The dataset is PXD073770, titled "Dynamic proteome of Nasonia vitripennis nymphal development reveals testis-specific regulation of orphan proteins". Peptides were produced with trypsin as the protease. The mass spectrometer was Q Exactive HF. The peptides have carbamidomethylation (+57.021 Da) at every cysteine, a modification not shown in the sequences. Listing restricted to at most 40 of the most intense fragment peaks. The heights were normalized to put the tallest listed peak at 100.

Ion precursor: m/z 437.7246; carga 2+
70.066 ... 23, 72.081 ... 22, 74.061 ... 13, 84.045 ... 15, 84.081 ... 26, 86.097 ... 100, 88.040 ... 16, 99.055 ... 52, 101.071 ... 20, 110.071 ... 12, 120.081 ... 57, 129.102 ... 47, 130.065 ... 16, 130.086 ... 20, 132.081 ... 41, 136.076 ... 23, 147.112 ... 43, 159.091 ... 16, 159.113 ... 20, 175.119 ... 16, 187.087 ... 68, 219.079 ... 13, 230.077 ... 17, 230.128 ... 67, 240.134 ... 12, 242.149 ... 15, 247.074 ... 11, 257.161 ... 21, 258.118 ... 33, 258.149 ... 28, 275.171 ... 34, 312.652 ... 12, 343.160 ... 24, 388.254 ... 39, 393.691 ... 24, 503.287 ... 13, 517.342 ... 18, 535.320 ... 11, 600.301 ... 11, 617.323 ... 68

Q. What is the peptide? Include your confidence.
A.
  AWNDIQK (confidence 0.99)

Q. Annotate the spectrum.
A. 86.097 is immonium L/I; 617.323 is y5; 230.128 is a2; 129.102 is y1-H2O; 147.112 is y1; 388.254 is y3; 275.171 is y2; 84.081 is immonium K-NH3; 343.160 is internal NDI; 393.691 is y6-NH3++; 257.161 is y2-H2O; 130.086 is y1-NH3; 101.071 is immonium Q; 230.077 is internal ND; 159.091 is immonium W; 88.040 is immonium D; 84.045 is immonium Q-NH3; 242.149 is internal IQ; 600.301 is y5-NH3

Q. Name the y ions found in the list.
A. y1, y2, y3 and y5.

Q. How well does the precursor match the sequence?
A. Theory gives m/z 437.7245; the error is then +0.2 ppm.